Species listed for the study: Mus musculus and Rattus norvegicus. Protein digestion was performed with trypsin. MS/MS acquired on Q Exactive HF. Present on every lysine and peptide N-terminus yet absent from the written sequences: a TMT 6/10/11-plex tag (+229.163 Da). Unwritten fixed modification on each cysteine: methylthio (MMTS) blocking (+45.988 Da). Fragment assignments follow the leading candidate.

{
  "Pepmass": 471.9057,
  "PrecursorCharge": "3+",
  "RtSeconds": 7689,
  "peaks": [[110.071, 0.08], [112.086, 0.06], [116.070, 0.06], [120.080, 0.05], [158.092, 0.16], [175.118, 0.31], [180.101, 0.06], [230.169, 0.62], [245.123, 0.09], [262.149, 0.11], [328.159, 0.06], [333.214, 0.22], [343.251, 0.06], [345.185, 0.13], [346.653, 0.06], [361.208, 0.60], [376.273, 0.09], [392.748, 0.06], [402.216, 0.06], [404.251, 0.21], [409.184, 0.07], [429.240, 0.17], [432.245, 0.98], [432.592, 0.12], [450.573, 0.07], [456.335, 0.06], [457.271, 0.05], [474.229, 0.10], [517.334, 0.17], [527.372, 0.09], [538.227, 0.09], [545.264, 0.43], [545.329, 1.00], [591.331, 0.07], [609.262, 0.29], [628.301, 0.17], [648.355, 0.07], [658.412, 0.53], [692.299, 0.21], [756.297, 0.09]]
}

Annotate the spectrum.
175.118 is y1; 262.149 is y2; 409.184 is y3; 538.227 is y4; 609.262 is y5; 756.297 is y6; 328.159 is y8^3+; 361.208 is b1; 432.245 is b2; 545.329 is b3; 658.412 is b4; 158.092 is y1-NH3; 245.123 is y2-NH3; 345.185 is y3-CH4SO; 474.229 is y4-CH4SO; 545.264 is y5-CH4SO; 692.299 is y6-CH4SO; 333.214 is a1; 404.251 is a2; 517.334 is a3; 450.573 is precursor-CH4SO^3+; 112.086 is R-NH3 immonium; 230.169 is tag ion

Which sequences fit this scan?
MALLM(+15.99)AEM(+15.99)SR
Chance of being right: 99%